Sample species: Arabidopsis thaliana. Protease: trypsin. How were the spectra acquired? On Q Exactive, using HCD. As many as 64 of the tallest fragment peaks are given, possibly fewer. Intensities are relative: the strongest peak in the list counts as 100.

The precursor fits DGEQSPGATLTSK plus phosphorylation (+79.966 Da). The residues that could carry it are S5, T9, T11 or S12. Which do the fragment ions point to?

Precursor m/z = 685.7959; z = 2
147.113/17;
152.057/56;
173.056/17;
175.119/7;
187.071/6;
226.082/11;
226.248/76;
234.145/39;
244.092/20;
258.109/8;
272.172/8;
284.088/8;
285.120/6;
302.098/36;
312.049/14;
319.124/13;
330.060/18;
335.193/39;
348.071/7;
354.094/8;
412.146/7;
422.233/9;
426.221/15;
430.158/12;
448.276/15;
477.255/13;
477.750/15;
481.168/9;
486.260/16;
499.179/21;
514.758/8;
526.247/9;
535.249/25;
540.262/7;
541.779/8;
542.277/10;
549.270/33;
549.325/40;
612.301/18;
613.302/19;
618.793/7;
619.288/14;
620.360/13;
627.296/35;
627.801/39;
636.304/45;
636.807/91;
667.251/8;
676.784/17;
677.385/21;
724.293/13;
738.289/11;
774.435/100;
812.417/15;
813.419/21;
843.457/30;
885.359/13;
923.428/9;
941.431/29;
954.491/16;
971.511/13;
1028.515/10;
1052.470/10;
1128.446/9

The ions y5 at 549.325, y7 at 677.385 and y8 at 774.435 fit S5 and not T9. The observation of y3 at 335.193, y5 at 549.325 and y8 at 774.435 is consistent with S5 and inconsistent with T11. On the basis of y3 at 335.193, y5 at 549.325 and y8 at 774.435, the site that fits is S5, not S12. Assigned site S5: DGEQS[+79.9663]PGATLTSK.

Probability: 99%
Fragment annotation: 147.113 y1 | 173.056 b2 | 187.071 GE internal | 234.145 y2 | 258.109 EQ internal | 284.088 b3-H2O | 302.098 b3 | 335.193 y3 | 412.146 b4-H2O | 422.233 y9-H3PO4++ | 430.158 b4 | 448.276 y4 | 486.260 y10-H3PO4++ | 499.179 b5-H3PO4 | 526.247 y10-H2O++ | 535.249 y10++ | 549.325 y5 | 620.360 y6 | 636.807 precursor-H3PO4++ | 676.784 precursor-H2O++ | 677.385 y7 | 724.293 b8-H3PO4 | 774.435 y8 | 843.457 y9-H3PO4 | 923.428 y9-H2O | 941.431 y9 | 971.511 y10-H3PO4 | 1052.470 y10-NH3